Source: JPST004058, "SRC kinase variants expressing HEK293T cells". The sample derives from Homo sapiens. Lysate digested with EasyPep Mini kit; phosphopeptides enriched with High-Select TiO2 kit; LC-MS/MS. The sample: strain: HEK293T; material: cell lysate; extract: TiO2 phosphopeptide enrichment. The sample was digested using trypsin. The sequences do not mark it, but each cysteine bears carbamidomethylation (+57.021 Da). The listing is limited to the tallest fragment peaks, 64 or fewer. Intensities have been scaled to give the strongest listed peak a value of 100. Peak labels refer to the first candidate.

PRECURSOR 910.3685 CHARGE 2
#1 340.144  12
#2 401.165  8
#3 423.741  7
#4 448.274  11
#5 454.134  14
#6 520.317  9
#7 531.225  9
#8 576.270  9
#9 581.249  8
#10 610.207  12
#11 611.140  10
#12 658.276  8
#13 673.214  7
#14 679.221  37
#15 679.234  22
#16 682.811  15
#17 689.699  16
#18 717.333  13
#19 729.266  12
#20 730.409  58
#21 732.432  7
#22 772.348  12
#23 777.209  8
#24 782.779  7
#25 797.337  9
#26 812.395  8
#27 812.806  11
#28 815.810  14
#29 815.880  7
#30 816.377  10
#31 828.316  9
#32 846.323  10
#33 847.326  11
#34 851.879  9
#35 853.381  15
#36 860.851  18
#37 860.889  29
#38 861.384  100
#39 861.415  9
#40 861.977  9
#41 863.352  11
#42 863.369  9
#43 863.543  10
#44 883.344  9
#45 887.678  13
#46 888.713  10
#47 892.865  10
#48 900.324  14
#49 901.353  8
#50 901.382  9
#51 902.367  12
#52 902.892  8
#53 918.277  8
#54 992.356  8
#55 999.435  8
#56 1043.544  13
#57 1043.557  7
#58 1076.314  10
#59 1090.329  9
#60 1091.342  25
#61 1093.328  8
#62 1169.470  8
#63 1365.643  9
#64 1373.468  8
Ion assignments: {"y4": 448.274, "y7": 730.409, "y10": 1043.544, "y13 2+": 682.811, "y15 2+": 846.323, "b5": 610.207, "b6": 777.209, "b9": 1090.329, "y14-H3PO4 2+": 717.333, "y15-H3PO4 2+": 797.337, "b6-H3PO4": 679.221, "b9-H3PO4": 992.356, "b15-H2O 2+": 828.316, "p-H3PO4 2+": 861.384, "p-H2O 2+": 901.353}
Proposed peptide: KCS[+79.9663]PGS[+79.9663]PTDPNATLSK
Posterior probability: 90%
Modifications: phosphorylation on S3 and phosphorylation on S6
Chemical formula: C68H116N20O32P2S
Theoretical neutral mass: 1818.7260 Da
Intensity explained: 38%
Backbone bonds with an ion: 6 of 15
Measured neutral mass: 1818.722 Da
Order not shown by the fragments: C2-S3, P4-G5, P7-D9, P10-A12, T13-K16